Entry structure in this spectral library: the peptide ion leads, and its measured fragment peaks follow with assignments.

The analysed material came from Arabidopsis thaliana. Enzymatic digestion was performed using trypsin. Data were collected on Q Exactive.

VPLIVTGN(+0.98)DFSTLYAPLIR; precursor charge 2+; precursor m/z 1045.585
• 324.228 → 6 [int PLI]
• 360.232 → 5
• 423.300 → 13 [b4]
• 498.346 → 7 [y4]
• 522.364 → 5 [b5]
• 569.376 → 5 [y5]
• 660.211 → 4
• 717.065 → 12
• 732.432 → 5 [y6]
• 807.720 → 4
• 1152.046 → 6
• 1180.667 → 13 [y10]
• 1202.344 → 7
• 1295.700 → 13 [y11]
• 1410.710 → 9 [y12]
• 1467.751 → 46 [y13]
• 1568.797 → 94 [y14]
• 1667.869 → 100 [y15]
Certainty: 98%

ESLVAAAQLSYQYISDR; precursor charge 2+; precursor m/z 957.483
• 330.166 → 10 [b3]
• 377.176 → 9 [y3]
• 389.182 → 28
• 411.229 → 6 [b4-18]
• 488.248 → 10
• 526.289 → 4
• 553.300 → 4 [b6-18]
• 571.299 → 6
• 575.290 → 6
• 606.321 → 4
• 653.318 → 8
• 706.378 → 10
• 891.983 → 5
• 944.449 → 12 [y7]
• 1031.479 → 53 [y8]
• 1144.565 → 24 [y9]
• 1255.606 → 10 [y10-17]
• 1272.632 → 58 [y10]
• 1343.662 → 71 [y11]
• 1414.700 → 75 [y12]
• 1485.738 → 100 [y13]
• 1620.033 → 11
Certainty: 99%